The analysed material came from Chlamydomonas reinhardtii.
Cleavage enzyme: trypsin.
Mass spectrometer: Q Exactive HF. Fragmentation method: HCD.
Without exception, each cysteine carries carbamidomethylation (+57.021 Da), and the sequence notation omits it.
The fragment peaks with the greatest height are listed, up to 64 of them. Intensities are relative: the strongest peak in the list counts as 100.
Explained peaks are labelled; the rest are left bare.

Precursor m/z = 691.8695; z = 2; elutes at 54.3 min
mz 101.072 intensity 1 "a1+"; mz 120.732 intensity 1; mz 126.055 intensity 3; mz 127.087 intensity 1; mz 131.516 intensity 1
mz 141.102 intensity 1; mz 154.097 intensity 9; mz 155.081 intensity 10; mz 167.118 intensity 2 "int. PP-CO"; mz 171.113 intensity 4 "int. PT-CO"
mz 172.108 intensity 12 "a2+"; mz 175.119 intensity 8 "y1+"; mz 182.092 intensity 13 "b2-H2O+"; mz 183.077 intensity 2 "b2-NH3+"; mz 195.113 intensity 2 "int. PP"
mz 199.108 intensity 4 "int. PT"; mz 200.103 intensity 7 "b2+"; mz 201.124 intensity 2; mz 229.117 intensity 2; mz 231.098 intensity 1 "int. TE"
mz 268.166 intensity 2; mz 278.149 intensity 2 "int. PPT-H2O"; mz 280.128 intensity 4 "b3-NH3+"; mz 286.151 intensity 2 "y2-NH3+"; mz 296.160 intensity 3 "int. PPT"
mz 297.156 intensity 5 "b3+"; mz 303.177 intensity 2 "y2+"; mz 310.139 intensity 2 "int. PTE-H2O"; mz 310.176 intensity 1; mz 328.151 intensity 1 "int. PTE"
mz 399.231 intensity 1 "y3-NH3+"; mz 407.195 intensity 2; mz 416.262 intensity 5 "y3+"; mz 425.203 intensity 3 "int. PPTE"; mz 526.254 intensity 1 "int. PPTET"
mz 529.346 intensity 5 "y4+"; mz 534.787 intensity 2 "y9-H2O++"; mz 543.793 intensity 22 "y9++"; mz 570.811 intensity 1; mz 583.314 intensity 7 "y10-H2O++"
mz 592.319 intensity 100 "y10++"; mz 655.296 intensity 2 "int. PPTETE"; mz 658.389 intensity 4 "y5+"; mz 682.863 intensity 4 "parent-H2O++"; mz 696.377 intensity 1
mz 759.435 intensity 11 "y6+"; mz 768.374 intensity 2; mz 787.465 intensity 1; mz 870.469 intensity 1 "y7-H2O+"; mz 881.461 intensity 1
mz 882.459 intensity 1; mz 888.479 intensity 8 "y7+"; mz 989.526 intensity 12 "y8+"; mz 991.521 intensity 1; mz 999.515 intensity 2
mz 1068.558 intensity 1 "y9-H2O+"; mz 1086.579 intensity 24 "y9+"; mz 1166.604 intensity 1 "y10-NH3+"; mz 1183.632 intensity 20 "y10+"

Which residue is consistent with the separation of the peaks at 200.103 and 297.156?
Subtraction gives 97.053, which matches the residue mass of proline (P) (97.053).

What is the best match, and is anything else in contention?
QAPPTETEILQR
How sure: very strong
Next best: nothing close

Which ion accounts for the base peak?
mz=592.319; ion=y10++; description=the last 10 residues (PPTETEILQR), charge 2+

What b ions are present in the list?
b2 and b3.

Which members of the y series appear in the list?
y1, y2, y3, y4, y5, y6, y7, y8, y9 and y10.